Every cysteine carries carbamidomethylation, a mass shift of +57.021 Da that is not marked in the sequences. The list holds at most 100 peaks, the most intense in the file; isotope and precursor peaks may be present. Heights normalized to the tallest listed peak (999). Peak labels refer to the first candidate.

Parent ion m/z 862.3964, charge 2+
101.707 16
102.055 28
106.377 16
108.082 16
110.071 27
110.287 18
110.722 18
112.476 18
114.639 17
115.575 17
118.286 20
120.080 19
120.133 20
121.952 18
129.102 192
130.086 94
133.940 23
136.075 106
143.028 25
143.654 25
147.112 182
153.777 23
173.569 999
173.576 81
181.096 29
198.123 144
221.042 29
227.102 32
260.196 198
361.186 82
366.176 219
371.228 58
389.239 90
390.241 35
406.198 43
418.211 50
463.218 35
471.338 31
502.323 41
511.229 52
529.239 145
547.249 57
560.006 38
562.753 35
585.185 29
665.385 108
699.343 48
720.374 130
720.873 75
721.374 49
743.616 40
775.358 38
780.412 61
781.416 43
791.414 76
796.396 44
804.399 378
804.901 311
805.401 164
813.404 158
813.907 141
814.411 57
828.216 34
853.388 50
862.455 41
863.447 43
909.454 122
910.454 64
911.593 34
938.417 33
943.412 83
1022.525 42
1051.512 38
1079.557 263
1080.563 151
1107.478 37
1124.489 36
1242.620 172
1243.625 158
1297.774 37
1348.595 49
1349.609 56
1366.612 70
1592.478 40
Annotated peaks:
147.11: y1 +K
260.20: y2 +I
389.24: y3 +E
502.32: y4 +L
665.39: y5 +Y
780.41: y6 +D
909.45: y7 +E
1079.56: y9 +GI
1242.62: y10 +Y
129.10: y1-H2O
130.09: y1-NH3
371.23: y3-H2O
720.37: y12-H3PO4^2+
547.25: b5-H3PO4
1124.49: b10-H3PO4
1366.61: b12-H3PO4
102.06: a1
813.40: precursor-H3PO4^2+
853.39: precursor-H2O^2+
406.20: internal-YLE
463.22: internal-YGIE
136.08: imm. Y
390.24: y3 isotope
720.87: y12-H3PO4^2+ isotope
721.37: y12-H3PO4^2+ 2nd isotope
781.42: y6 isotope
813.91: precursor-H3PO4^2+ isotope
814.41: precursor-H3PO4^2+ 2nd isotope
910.45: y7 isotope
1080.56: y9 isotope
1243.63: y10 isotope
Potential peptides: {"EGS[Phospho]KYGIEDYLEIK": "99%"}
Formula: C74H115N16O29P
Monoisotopic mass: 1722.7753 Da
Precursor mass error: +1.7 ppm
Explained intensity: 43%
Stretches of unproven order: E1-K4, G6-I7

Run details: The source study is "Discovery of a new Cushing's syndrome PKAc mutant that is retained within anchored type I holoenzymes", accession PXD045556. Organisms in this study: Escherichia coli and Homo sapiens. Recorded for this sample: material: purified recombinant PKA catalytic subunit; genotype: PKAc W196G; method: nano-LC C18, Orbitrap Fusion, HCD DDA.